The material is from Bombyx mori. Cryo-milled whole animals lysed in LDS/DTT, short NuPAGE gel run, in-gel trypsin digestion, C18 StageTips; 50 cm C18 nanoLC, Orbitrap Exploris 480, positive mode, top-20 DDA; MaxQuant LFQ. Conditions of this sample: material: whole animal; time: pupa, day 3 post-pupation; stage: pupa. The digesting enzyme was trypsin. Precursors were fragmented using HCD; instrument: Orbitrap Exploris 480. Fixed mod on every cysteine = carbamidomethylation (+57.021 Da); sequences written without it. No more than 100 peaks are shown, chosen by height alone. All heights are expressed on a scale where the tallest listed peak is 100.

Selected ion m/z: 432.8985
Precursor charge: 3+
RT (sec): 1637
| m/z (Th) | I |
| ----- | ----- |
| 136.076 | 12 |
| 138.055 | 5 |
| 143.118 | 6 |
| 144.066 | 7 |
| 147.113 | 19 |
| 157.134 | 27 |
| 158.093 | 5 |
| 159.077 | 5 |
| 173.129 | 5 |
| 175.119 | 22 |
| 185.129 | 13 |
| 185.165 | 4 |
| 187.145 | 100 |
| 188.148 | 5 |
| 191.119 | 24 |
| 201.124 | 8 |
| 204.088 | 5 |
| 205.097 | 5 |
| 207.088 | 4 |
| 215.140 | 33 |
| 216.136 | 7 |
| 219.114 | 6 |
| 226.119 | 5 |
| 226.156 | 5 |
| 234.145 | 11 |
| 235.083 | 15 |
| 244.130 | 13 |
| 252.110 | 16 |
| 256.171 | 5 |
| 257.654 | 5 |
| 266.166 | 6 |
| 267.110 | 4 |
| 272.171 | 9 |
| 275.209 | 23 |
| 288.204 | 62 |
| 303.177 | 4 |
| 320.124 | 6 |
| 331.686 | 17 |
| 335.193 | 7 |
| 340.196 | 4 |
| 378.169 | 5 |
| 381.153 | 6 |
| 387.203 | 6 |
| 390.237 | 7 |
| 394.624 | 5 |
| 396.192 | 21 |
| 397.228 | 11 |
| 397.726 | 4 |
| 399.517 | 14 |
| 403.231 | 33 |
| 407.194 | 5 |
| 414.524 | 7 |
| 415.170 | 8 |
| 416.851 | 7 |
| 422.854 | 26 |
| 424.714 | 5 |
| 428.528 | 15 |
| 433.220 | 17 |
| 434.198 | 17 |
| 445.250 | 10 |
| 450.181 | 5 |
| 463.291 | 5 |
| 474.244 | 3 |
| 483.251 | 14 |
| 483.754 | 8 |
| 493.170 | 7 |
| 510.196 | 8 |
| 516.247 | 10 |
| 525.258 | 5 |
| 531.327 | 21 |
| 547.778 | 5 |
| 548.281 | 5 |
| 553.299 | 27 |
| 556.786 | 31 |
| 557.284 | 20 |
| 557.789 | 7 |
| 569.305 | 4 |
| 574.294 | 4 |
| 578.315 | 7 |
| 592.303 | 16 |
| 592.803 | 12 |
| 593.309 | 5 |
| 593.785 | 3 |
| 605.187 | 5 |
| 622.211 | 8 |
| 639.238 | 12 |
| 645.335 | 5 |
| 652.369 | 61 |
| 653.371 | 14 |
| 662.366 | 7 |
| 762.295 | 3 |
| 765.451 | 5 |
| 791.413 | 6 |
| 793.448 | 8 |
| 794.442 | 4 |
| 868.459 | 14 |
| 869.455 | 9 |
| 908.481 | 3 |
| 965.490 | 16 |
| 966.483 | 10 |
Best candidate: IAFGDSKDKTSK
Certainty: almost certain
Precursor error: +1.2 ppm
Cleavages seen: 10 of 11
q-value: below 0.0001
Residues whose order the peaks leave open: S6-K7
Peak identities: 147.113 [y1], 234.145 [y2], 335.193 [y3], 463.291 [y4], 578.315 [y5], 793.448 [y7], 397.228 [y7 2+], 908.481 [y8], 965.490 [y9], 483.251 [y9 2+], 556.786 [y10 2+], 592.303 [y11 2+], 185.129 [b2], 216.136 [y2-H2O], 474.244 [y9-H2O 2+], 547.778 [y10-H2O 2+], 157.134 [a2], 397.726 [y7 2+ 13C], 483.754 [y9 2+ 13C], 548.281 [y10-H2O 2+ 13C], 557.284 [y10 2+ 13C], 557.789 [y10 2+ 13C2], 592.803 [y11 2+ 13C], 593.309 [y11 2+ 13C2]
Probable second peptide in the scan: TLVYDKK, charge 2, m/z 433.75; its peaks: 215.140 [b2], 275.209 [y2], 390.237 [y3], 553.299 [y4], 652.369 [y5], 765.451 [y6]